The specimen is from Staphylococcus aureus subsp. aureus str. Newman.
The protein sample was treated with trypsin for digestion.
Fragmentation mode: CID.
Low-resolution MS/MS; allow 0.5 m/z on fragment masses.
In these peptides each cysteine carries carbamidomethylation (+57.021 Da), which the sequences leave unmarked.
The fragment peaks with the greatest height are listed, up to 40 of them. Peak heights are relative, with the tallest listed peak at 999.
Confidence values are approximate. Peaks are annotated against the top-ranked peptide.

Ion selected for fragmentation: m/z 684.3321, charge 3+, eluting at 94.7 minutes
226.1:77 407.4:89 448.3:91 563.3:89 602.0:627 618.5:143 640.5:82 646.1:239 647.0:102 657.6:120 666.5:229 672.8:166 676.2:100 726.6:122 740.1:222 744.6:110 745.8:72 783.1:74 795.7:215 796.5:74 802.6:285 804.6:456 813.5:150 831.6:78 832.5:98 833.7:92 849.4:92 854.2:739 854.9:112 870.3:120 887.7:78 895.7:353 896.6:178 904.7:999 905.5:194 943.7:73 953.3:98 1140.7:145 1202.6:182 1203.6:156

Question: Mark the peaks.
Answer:
y4: 448.3
y5: 563.3
y6: 676.2
y7: 813.5
y7++: 407.4
y10: 1202.6
y10++: 602.0
y11++: 666.5
y12++: 740.1
y13++: 804.6
y14++: 854.2
y15++: 904.7
y16+++: 646.1
b7: 849.4
b13++: 802.6
b16++: 953.3
b2-H2O: 226.1
b7-NH3: 832.5
y10 13C: 1203.6

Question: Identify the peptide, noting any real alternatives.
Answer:
1. DKTVEFEPYEHIDGMIK (0.99)

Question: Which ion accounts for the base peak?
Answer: For m/z 904.7, the assignment is y15++: the last 15 residues (TVEFEPYEHIDGMIK), charge 2+.

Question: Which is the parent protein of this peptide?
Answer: Uncharacterized protein (NWMN_0530, A0A0H3KEM8), residues 87 to 103.

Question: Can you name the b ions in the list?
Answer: b7, b13 and b16.

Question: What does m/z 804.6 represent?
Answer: m/z 804.6 represents y13++, namely the last 13 residues (EFEPYEHIDGMIK), charge 2+.